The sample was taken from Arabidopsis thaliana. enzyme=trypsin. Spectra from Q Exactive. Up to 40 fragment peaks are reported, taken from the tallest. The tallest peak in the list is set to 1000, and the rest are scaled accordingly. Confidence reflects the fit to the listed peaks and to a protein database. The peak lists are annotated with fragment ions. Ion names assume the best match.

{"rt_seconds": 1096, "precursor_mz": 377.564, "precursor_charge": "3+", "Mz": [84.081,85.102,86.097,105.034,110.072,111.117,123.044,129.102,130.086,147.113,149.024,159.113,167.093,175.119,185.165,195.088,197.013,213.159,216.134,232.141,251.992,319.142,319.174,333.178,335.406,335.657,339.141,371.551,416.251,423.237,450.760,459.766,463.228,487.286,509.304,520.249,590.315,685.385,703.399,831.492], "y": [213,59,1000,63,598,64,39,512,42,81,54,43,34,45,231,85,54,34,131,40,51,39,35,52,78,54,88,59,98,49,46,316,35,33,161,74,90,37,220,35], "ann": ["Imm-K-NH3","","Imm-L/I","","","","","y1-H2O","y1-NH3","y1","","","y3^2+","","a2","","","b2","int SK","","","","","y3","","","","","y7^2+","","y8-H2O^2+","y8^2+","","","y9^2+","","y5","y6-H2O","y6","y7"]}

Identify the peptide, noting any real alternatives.
IVSKIEKGEK (confidence 0.99)

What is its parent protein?
Phospholipase D alpha 1 (PLDALPHA1, Q38882), residues 555 to 564 (not unique: other genes encoding it, 2).